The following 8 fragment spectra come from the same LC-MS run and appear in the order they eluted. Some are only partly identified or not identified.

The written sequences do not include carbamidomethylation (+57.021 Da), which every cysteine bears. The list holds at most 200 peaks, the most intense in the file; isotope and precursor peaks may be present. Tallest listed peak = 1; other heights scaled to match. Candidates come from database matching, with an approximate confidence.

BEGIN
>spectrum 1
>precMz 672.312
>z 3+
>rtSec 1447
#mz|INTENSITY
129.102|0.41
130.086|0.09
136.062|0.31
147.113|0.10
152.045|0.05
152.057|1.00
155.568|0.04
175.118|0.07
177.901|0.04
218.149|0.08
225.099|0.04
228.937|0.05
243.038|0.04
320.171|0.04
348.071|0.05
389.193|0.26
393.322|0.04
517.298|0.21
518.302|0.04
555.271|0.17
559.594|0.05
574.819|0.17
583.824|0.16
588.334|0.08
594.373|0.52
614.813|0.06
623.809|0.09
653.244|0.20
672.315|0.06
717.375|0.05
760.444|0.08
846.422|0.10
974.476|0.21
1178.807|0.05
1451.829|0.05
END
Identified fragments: 147.11: y1; 218.15: y2; 517.30: y5; 588.33: y6; 717.38: y7; 846.42: y8; 974.48: y9; 129.10: y1-H2O; 130.09: y1-NH3; 672.32: precursor^3; 518.30: y5 isotope
Proposed sequence: KSHSS[Phospho]PSLHQEEAPTTAK
Posterior probability: 45%
Lower-ranked matches: KSHSSPS[Phospho]LHQEEAPTTAK (20%); KSHS[Phospho]SPSLHQEEAPTTAK (15%); KS[Phospho]HSSPSLHQEEAPTTAK (10%)
Species: Mus musculus

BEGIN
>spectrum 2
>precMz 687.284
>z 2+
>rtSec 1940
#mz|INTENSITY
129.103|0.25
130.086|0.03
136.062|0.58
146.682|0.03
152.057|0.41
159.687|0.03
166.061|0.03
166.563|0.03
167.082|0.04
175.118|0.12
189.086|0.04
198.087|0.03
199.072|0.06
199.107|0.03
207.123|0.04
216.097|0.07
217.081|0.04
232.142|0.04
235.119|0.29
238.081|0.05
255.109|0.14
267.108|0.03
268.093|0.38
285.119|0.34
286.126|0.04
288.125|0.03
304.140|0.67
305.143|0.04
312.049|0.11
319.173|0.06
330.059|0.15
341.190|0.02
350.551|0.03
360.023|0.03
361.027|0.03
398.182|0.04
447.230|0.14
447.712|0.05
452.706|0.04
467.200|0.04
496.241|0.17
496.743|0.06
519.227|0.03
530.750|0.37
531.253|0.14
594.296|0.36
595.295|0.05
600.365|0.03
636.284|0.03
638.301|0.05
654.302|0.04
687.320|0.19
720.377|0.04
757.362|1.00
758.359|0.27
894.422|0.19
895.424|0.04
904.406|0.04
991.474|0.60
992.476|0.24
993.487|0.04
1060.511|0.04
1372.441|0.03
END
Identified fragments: 175.12: y1; 232.14: y2; 319.17: y3; 447.23: y4; 594.30: y5; 757.36: y6; 894.42: y7; 447.71: y7^2; 991.47: y8; 496.24: y8^2; 216.10: b2; 530.75: y9-H3PO4^2; 198.09: b2-H2O; 199.07: b2-NH3; 285.12: b3-H3PO4; 519.23: b5-H3PO4; 638.30: precursor-H3PO4^2; 207.12: int. PH-CO; 235.12: int. PH; 398.18: int. PHY; 286.13: b3-H3PO4 isotope; 496.74: y8^2 isotope; 531.25: y9-H3PO4^2 isotope; 595.30: y5 isotope; 895.42: y7 isotope; 992.48: y8 isotope; 993.49: y8 2nd isotope
Proposed sequence: SQS[Phospho]PHYFQSGR
Posterior probability: 99%
Lower-ranked matches: none found
Bond coverage: 9 of 10
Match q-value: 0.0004
Species: Mus musculus
Order not fixed by the main ion series: S1-Q2

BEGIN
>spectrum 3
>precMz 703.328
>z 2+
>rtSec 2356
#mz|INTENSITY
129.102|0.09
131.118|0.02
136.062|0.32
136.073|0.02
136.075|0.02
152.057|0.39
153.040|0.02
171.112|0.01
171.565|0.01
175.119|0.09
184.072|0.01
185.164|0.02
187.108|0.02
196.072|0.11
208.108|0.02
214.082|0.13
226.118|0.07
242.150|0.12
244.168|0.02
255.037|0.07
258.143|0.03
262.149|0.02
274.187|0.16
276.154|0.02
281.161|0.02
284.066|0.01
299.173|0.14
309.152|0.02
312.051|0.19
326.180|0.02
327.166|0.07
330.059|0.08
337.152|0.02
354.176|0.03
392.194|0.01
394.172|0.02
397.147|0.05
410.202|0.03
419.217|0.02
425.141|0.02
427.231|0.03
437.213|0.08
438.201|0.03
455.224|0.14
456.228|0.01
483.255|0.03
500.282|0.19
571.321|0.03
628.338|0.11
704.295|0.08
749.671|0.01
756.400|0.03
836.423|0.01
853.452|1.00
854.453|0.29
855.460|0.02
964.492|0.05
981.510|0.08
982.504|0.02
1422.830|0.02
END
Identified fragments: 175.12: y1; 274.19: y2; 500.28: y4; 571.32: y5; 628.34: y6; 756.40: y7; 853.45: y8; 427.23: y8^2; 981.51: y9; 255.04: b2; 425.14: b4; 483.26: y4-NH3; 836.42: y8-NH3; 964.49: y9-NH3; 214.08: b3-H3PO4; 327.17: b4-H3PO4; 455.22: b5-H3PO4; 284.07: a3; 397.15: a4; 171.11: int. GL; 226.12: int. QP; 242.15: int. LQ; 299.17: int. GLQ; 354.18: int. QPQ; 456.23: b5-H3PO4 isotope; 854.45: y8 isotope; 855.46: y8 2nd isotope
Proposed sequence: SS[Phospho]GLQPQGAPEVR
Posterior probability: 60%
Lower-ranked matches: S[Phospho]SGLQPQGAPEVR (40%)
Species: Mus musculus

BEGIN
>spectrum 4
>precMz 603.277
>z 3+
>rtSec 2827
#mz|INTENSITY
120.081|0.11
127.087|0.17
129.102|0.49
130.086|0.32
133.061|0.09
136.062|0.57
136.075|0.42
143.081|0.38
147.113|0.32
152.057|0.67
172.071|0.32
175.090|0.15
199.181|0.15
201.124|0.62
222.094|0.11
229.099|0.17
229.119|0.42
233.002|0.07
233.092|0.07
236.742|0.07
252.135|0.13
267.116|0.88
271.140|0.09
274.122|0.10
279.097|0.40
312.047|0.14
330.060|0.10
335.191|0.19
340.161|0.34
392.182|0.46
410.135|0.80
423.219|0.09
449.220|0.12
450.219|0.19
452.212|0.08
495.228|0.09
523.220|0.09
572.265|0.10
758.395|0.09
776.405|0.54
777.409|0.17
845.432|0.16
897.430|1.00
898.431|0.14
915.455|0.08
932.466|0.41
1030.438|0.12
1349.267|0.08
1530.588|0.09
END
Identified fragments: 147.11: y1; 335.19: y3; 450.22: y4; 776.41: y7; 1030.44: y9; 572.27: y10^2; 143.08: b2; 274.12: b3; 129.10: y1-H2O; 130.09: y1-NH3; 758.40: y7-H2O; 845.43: y8-H3PO4; 423.22: y8-H3PO4^2; 932.47: y9-H3PO4; 392.18: int. YDI; 410.14: int. MYD; 523.22: int. MYDI; 136.08: imm Y; 777.41: y7 isotope
Proposed sequence: AAMYDIISS[Phospho]PTKDSTK
Posterior probability: 98%
Lower-ranked matches: none found
Bond coverage: 8 of 15
Species: Mus musculus
Order not fixed by the main ion series: Y4-I6, S8-S9, P10-K12, S14-T15

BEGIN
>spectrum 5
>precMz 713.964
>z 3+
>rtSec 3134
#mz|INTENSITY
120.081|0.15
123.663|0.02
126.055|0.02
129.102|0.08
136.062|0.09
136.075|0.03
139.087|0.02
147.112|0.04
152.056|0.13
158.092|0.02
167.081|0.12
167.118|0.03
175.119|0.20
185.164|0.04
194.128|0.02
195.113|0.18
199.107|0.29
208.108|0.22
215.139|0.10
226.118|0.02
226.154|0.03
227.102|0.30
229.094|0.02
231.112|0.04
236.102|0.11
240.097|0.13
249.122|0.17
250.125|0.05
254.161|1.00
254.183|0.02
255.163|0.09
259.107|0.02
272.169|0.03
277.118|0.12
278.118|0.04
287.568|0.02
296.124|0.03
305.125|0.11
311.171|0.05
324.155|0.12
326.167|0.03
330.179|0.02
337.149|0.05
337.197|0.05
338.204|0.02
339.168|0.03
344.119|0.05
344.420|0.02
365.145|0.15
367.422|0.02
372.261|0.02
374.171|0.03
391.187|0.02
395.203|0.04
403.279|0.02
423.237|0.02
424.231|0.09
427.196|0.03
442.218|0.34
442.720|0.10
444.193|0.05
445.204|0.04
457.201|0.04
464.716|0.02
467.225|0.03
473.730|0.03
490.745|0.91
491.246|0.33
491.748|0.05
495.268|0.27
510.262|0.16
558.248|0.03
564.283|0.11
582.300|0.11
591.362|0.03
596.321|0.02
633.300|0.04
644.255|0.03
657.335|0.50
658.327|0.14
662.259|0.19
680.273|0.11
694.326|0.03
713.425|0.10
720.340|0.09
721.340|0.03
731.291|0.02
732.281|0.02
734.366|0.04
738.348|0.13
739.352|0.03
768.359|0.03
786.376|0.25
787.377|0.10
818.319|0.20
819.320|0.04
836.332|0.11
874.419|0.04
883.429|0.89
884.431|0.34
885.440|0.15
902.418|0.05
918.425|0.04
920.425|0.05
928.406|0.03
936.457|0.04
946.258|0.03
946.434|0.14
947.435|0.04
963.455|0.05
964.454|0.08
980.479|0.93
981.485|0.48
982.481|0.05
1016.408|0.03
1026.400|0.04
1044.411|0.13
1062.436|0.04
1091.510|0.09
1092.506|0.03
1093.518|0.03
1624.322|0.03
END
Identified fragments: 175.12: y1; 423.24: y3; 510.26: y4; 657.34: y5; 786.38: y6; 883.43: y7; 442.22: y7^2; 980.48: y8; 490.75: y8^2; 254.16: b2; 680.27: b6; 158.09: y1-NH3; 768.36: y6-H2O; 963.46: y8-NH3; 1091.51: y9-H2O; 337.20: b3-H2O; 424.23: b4-H3PO4; 495.27: b5-H3PO4; 582.30: b6-H3PO4; 662.26: b6-H2O; 836.33: b8-H3PO4; 167.12: int. PP-CO; 195.11: int. PP; 199.11: int. PT; 227.10: int. PE; 231.11: int. TF-H2O; 249.12: int. TF; 259.11: int. EF-H2O; 277.12: int. EF; 324.16: int. PEP; 374.17: int. PEF; 120.08: imm F; 250.13: int. TF isotope; 255.16: b2 isotope; 278.12: int. EF isotope; 338.20: b3-H2O isotope; 442.72: y7^2 isotope; 491.25: y8^2 isotope; 491.75: y8^2 2nd isotope; 787.38: y6 isotope; 884.43: y7 isotope; 885.44: y7 2nd isotope; 981.49: y8 isotope; 982.48: y8 2nd isotope; 1092.51: y9-H2O isotope; 1093.52: y9-H2O 2nd isotope
Proposed sequence: RPTS[Phospho]ASSS[Phospho]PEPPEFSTFR
Posterior probability: 45%
Lower-ranked matches: RPT[Phospho]SASSS[Phospho]PEPPEFSTFR (35%); RPTS[Phospho]ASS[Phospho]SPEPPEFSTFR (10%); RPT[Phospho]SASS[Phospho]SPEPPEFSTFR (5%)

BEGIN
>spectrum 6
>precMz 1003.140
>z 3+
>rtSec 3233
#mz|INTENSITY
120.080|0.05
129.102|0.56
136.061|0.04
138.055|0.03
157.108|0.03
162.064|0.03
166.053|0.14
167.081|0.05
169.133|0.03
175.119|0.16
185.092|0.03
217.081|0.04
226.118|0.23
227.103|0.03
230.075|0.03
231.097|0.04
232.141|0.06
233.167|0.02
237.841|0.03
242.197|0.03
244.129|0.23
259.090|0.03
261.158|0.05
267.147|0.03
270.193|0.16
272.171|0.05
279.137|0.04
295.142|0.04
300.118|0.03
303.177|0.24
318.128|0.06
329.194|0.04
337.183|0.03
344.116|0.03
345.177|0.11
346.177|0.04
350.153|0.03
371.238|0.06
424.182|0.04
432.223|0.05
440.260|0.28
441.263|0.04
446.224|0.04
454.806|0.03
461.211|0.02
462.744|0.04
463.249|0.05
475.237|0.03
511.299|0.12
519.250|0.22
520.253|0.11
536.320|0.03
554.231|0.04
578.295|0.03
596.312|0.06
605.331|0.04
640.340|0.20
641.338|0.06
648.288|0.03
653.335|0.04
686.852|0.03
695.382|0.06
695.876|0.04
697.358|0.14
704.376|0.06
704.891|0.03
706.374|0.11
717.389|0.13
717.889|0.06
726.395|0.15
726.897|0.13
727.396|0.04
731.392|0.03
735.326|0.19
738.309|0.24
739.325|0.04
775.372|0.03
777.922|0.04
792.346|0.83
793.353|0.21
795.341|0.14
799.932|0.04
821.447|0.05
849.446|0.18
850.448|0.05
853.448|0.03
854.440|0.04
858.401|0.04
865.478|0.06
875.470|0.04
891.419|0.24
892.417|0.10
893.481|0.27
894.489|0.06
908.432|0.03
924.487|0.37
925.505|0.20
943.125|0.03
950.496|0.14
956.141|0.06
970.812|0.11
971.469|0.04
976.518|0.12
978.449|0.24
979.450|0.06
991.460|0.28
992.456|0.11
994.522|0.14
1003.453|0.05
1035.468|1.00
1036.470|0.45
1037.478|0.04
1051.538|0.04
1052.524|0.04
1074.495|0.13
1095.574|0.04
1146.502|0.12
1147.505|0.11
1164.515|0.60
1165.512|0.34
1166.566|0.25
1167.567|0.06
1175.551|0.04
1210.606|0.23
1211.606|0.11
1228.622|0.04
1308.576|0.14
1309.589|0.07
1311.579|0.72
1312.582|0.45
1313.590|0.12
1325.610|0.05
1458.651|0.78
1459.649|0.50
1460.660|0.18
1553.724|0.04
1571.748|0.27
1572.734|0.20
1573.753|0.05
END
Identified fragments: 175.12: y1; 232.14: y2; 303.18: y3; 432.22: y4; 519.25: y5; 648.29: y6; 735.33: y7; 792.35: y8; 891.42: y9; 978.45: y10; 1035.47: y11; 1164.52: y12; 1311.58: y13; 1458.65: y14; 1571.75: y15; 270.19: b2; 371.24: b3; 738.31: b6; 795.34: b7; 991.46: b9; 1308.58: b12; 775.37: b14^2; 157.11: y1-H2O; 1146.50: y12-H2O; 1553.72: y15-H2O; 440.26: b4-H3PO4; 511.30: b5-H3PO4; 640.34: b6-H3PO4; 697.36: b7-H3PO4; 893.48: b9-H3PO4; 994.52: b10-H3PO4; 1074.50: b10-H2O; 1095.57: b11-H3PO4; 1175.55: b11-H2O; 1210.61: b12-H3PO4; 726.40: b14-H3PO4^2; 799.93: b15-H3PO4^2; 242.20: a2; 217.08: int. TD; 233.17: int. LF-CO; 244.13: int. DK; 261.16: int. LF; 267.15: int. FF-CO; 295.14: int. FF; 300.12: int. TTD-H2O; 318.13: int. TTD; 345.18: int. TDK; 446.22: int. TTDK; 536.32: int. KLFF; 120.08: imm F; 346.18: int. TDK isotope; 441.26: b4-H3PO4 isotope; 520.25: y5 isotope; 641.34: b6-H3PO4 isotope; 726.90: b14-H3PO4^2 isotope; 727.40: b14-H3PO4^2 2nd isotope; 793.35: y8 isotope; 892.42: y9 isotope; 894.49: b9-H3PO4 isotope; 979.45: y10 isotope; 992.46: b9 isotope; 1036.47: y11 isotope; 1037.48: y11 2nd isotope; 1147.51: y12-H2O isotope; 1165.51: y12 isotope; 1211.61: b12-H3PO4 isotope; 1309.59: b12 isotope; 1312.58: y13 isotope; 1313.59: y13 2nd isotope; 1459.65: y14 isotope; 1460.66: y14 2nd isotope
Proposed sequence: RLTS[Phospho]AEGPVTTDKLFFEGSVGSESEAGR
Posterior probability: 95%
Lower-ranked matches: none found
Bond coverage: 21 of 27
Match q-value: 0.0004
Species: Mus musculus
Order not fixed by the main ion series: R1-L2, S4-E6, P8-V9, T10-D12

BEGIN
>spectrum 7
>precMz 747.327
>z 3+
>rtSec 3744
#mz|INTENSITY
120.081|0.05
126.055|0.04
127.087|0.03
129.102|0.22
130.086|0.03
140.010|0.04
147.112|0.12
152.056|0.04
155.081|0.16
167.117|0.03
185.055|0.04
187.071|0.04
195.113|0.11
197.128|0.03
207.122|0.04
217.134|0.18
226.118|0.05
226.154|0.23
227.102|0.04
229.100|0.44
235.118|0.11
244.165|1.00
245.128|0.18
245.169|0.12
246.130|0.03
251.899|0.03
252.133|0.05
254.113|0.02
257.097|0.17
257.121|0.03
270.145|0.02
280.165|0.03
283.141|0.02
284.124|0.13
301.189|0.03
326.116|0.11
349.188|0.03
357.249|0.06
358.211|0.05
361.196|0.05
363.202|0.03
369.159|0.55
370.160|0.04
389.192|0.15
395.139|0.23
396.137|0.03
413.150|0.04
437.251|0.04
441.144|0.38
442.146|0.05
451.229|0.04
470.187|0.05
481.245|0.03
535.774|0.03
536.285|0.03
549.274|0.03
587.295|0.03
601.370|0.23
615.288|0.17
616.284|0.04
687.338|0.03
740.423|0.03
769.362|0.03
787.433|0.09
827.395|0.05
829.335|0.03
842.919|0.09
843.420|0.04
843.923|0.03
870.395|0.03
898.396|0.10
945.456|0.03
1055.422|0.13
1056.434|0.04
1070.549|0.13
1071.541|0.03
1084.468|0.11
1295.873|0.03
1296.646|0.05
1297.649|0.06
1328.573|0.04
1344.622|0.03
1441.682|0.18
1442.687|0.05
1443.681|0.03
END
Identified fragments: 147.11: y1; 244.17: y2; 357.25: y3; 601.37: y5; 301.19: y5^2; 787.43: y7; 1070.55: y10; 535.77: y10^2; 1296.65: y12; 842.92: y16^2; 129.10: y1-H2O; 130.09: y1-NH3; 226.15: y2-H2O; 252.13: int. PGP; 284.12: int. EPG; 358.21: int. PFI; 389.19: int. PGPH; 470.19: int. PGEGE; 615.29: int. PGPHPE; 120.08: imm F; 245.17: y2 isotope; 843.42: y16^2 isotope; 843.92: y16^2 2nd isotope; 1297.65: y12 isotope
Proposed sequence: CLS[Phospho]DPGPHPEPGEGEPFIPK
Posterior probability: 90%
Lower-ranked matches: none found
Bond coverage: 8 of 19
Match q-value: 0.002
Species: Mus musculus
Order not fixed by the main ion series: C1-D4, P5-H8, P9-E10, P11-E13, G14-E15, P16-F17

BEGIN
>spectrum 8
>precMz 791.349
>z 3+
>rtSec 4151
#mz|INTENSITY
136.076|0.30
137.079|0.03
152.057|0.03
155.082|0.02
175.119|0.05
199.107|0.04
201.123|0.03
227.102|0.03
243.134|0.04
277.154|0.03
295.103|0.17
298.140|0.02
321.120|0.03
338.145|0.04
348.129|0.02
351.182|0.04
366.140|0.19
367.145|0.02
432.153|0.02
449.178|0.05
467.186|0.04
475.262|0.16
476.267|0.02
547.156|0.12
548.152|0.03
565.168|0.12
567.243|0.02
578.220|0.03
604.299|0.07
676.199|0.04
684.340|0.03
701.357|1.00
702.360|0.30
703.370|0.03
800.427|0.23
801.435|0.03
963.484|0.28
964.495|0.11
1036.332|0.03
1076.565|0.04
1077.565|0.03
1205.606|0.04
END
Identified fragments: 175.12: y1; 475.26: y4; 604.30: y5; 701.36: y6; 351.18: y6^2; 800.43: y7; 963.48: y8; 1076.57: y9; 1205.61: y10; 565.17: b5; 684.34: y6-NH3; 295.10: b3-H3PO4; 366.14: b4-H3PO4; 467.19: b5-H3PO4; 547.16: b5-H2O; 676.20: b6-H2O; 1036.33: b10-H2O; 199.11: int. PE-CO; 201.12: int. SI; 227.10: int. PE; 243.13: int. IE; 277.15: int. IY; 298.14: int. PEA; 136.08: imm Y; 137.08: imm Y isotope; 367.15: b4-H3PO4 isotope; 476.27: y4 isotope; 702.36: y6 isotope; 801.44: y7 isotope; 964.50: y8 isotope; 1077.57: y9 isotope
Proposed sequence: [Gln->pyro-Glu]-QNS[Phospho]ATESADSIEIYVPEAQTR
Posterior probability: 98%
Lower-ranked matches: none found
Bond coverage: 9 of 20
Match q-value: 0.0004
Species: Mus musculus
Order not fixed by the main ion series: Q1-T5, E6-I11, A18-T20

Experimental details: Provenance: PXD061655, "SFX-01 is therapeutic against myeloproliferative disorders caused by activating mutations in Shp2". The material is from Mus musculus. The study tests whether the sulforaphane complex SFX-01 inhibits hyperactive Shp2 in a Ptpn11 D61G mouse model of Noonan syndrome. For phosphoproteomics, CD11b+ myeloid bone marrow cells from wild-type or Ptpn11 D61G heterozygous mice were treated with PBS or 10 µM SFX-01 for 2 h, and their phosphopeptides were profiled. Conditions of this sample: material: CD11b+ myeloid bone marrow cells; genotype: Ptpn11 D61G heterozygous; time: 2 h; medium: serum-free medium; extract: TiO2-enriched phosphopeptides. Proteins were proteolysed with trypsin. Data acquired on Q Exactive.